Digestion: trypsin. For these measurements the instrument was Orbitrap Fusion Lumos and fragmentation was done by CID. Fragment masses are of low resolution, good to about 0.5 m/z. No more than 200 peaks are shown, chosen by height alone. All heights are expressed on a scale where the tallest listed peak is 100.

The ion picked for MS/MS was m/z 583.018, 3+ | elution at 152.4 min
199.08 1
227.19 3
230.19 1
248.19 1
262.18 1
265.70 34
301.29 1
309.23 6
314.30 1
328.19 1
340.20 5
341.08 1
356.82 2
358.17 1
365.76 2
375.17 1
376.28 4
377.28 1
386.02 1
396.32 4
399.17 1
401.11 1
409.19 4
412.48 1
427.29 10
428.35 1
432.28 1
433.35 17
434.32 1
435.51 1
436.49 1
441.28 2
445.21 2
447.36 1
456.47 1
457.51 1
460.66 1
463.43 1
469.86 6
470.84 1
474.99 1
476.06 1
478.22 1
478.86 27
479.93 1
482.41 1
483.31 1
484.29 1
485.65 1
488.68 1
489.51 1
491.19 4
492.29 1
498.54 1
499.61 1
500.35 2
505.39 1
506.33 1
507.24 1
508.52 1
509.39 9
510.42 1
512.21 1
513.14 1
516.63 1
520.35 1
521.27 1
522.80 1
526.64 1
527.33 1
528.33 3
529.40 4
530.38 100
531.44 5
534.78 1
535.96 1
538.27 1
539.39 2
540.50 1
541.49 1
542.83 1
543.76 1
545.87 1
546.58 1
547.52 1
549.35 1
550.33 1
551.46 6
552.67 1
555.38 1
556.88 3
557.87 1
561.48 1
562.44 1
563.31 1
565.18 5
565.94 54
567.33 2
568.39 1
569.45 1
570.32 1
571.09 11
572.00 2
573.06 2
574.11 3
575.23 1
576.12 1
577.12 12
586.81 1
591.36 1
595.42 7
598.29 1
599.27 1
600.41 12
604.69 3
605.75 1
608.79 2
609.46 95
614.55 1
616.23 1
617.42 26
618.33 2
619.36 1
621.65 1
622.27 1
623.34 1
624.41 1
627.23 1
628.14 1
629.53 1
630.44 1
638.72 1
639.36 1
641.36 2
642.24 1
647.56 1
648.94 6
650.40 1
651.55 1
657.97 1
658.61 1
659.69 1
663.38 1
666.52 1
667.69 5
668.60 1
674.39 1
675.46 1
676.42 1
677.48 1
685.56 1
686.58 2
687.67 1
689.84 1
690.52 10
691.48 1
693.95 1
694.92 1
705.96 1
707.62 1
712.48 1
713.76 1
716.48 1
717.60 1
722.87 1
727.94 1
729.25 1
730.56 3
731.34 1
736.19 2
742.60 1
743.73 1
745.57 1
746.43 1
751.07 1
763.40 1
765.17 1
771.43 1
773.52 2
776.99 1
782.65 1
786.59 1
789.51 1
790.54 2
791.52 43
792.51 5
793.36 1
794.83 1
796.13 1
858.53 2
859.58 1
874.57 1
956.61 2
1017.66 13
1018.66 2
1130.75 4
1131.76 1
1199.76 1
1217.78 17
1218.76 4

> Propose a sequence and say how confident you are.
[+229.1629]-TFVLTPELSPGK[+229.1629]
Match confidence: confident

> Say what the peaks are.
y3 2+: 265.70
y4 2+: 309.23
y1: 376.28
y1 iso1: 377.28
y2: 433.35
y2 iso1: 434.32
y7-H2O 2+: 469.86
y7 2+: 478.86
b7-H2O 2+: 500.35
b7 2+: 509.39
y8 2+: 529.40
y3: 530.38
y3 iso1: 531.44
b8-H2O 2+: 556.88
b8 2+: 565.94
y4-NH3 or b9-H2O 2+: 600.41
b9 2+: 609.46
y4: 617.42
y4 iso1: 618.33
b10-H2O 2+: 648.94
b4: 690.52
b4 iso1: 691.48
y5: 730.56
b5-H2O: 773.52
b5: 791.52
b5 iso1: 792.51
y7: 956.61
b7: 1017.66
b7 iso1: 1018.66
b8: 1130.75
b8 iso1: 1131.76
b9: 1217.78
b9 iso1: 1218.76